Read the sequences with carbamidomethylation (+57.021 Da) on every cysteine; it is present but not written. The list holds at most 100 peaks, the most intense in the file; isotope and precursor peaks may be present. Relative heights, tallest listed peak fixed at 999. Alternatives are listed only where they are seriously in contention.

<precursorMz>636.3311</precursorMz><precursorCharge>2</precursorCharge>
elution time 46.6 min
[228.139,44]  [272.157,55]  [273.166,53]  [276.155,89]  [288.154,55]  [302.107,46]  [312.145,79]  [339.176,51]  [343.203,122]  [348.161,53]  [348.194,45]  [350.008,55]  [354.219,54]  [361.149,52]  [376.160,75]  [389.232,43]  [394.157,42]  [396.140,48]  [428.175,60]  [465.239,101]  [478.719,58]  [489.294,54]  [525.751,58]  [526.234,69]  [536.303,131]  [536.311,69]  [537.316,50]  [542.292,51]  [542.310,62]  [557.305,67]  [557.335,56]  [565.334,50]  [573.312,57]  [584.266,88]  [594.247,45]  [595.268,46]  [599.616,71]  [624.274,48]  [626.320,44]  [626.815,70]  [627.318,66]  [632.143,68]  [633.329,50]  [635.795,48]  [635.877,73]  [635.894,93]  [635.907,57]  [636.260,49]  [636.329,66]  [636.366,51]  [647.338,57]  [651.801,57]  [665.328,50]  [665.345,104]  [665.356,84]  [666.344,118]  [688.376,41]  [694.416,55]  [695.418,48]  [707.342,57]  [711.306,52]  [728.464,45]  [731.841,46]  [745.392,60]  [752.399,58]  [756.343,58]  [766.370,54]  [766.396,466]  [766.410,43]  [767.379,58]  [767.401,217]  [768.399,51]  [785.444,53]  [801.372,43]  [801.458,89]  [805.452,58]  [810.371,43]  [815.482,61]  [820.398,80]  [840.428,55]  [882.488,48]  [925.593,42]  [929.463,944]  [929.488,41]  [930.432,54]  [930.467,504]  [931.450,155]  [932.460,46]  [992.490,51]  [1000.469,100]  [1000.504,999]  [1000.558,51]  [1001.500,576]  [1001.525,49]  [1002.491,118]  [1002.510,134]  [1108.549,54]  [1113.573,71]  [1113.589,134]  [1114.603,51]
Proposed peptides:
- SAIAYTEFLEK (confidence 0.99)
Mods: none | Monoisotopic mass: 1270.6445 Da | Precursor mass error: +2.5 ppm | Explained intensity: 51% | Bond coverage: 8 of 10 | Source protein: Uncharacterized protein (NEF87_004486, A0ABY6HXW5) | Measured neutral mass: 1270.648 Da | Residues whose order the peaks leave open: S1-A2, E10-K11
Fragment matches: 276.155 (y2), 389.232 (y3), 536.311 (y4), 665.345 (y5), 766.396 (y6), 929.463 (y7), 465.239 (y7^2), 1000.504 (y8), 1113.589 (y9), 557.305 (y9^2), 272.157 (b3), 343.203 (b4), 647.338 (y5-H2O), 636.329 (p^2), 348.194 (IAY internal), 537.316 (y4+i), 767.401 (y6+i), 768.399 (y6+2i), 930.467 (y7+i), 1001.500 (y8+i), 1002.510 (y8+2i)

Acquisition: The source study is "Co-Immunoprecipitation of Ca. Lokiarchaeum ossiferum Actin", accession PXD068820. Source species: Candidatus Lokiarchaeum ossiferum. The sample: material: formaldehyde-crosslinked cell lysate; treatment: anti-Lokiactin antibody pull-down; extract: immunoprecipitation, on-bead digest. Enzymatic digestion was performed using trypsin. Instrument of acquisition: timsTOF HT.